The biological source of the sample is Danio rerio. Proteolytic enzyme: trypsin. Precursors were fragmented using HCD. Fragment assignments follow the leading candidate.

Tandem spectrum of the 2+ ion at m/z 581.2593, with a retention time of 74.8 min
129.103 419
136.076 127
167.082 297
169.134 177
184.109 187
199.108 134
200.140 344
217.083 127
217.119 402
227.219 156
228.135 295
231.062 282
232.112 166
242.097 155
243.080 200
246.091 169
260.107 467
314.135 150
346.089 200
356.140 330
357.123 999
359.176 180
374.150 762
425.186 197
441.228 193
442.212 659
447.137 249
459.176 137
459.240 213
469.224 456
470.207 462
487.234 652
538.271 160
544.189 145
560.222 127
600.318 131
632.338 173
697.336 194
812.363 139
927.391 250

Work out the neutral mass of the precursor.
Evaluating 2 × (m/z − 1.00728) gives 1160.504 Da.

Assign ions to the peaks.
[(217.119, "y2+ +TP"), (260.107, "b2+ +QM"), (374.150, "b3+ +N"), (487.234, "b4+ +I"), (600.318, "b5+ +I"), (199.108, "y2-H2O+"), (314.135, "y3-H2O+"), (544.189, "y5-H2O+"), (242.097, "b2-H2O+"), (243.080, "b2-NH3+"), (356.140, "b3-H2O+"), (357.123, "b3-NH3+"), (469.224, "b4-H2O+"), (470.207, "b4-NH3+"), (697.336, "b6-H2O+"), (812.363, "b7-H2O+"), (927.391, "b8-H2O+"), (232.112, "a2+"), (459.240, "a4+"), (200.140, "int NI-CO"), (217.083, "int DT"), (228.135, "int NI"), (231.062, "int DD"), (246.091, "int MN"), (346.089, "int DDD"), (359.176, "int MNI"), (447.137, "int DDDT"), (459.176, "int IDDD")]

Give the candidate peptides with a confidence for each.
QMNIIDDDTP
Conf.: secure, 99%
Could also be: none in contention

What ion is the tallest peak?
Ion: b3-NH3+. m/z: 357.123. Corresponds to the first 3 residues (QMN), charge 1+ after loss of ammonia.

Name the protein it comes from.
Vitellogenin 7 precursor (vtg7, A3KMS4), residues 1039 to 1048.

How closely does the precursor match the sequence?
From the calculated m/z, 581.2583, an error of +1.8 ppm follows.